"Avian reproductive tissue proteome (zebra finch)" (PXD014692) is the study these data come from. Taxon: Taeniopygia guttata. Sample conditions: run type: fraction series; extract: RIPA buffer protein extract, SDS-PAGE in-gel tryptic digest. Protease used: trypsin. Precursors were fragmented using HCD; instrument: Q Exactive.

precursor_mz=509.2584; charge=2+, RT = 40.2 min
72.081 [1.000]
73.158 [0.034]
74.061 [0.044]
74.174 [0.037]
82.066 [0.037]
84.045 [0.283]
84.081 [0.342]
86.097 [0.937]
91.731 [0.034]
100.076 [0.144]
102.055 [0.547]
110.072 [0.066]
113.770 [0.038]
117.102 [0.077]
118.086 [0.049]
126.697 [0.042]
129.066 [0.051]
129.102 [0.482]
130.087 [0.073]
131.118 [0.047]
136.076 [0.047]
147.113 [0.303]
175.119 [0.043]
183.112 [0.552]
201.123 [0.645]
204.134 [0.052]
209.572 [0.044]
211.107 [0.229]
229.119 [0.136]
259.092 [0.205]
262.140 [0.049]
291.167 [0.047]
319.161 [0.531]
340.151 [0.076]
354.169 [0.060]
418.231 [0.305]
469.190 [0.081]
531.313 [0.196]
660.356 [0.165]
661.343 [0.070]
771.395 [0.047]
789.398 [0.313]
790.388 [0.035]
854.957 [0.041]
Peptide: EVEEIVGDK (confidence 0.99)
Formula: C43H72N10O18; Calculated monoisotopic mass: 1016.5026 Da; Precursor mass error: -0.4 ppm; Cleavages seen: 7 of 8; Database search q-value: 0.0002; Source protein: C-factor (LOC100224487, A0A674HN58); Location: 184-192; Organism: Taeniopygia guttata; Observed mass: 1016.502 Da
Peak assignments: 72.081 -> immonium V, 84.045 -> immonium E-H2O, 84.081 -> immonium K-NH3, 86.097 -> immonium L/I, 102.055 -> a_1, 129.102 -> y_1-H2O, 130.087 -> y_1-NH3, 147.113 -> y_1, 201.123 -> a_2, 211.107 -> b_2-H2O, 229.119 -> b_2, 259.092 -> internal EE, 262.140 -> y_2, 319.161 -> y_3, 340.151 -> b_3-H2O, 418.231 -> y_4, 469.190 -> b_4-H2O, 531.313 -> y_5, 660.356 -> y_6, 771.395 -> y_7-H2O, 789.398 -> y_7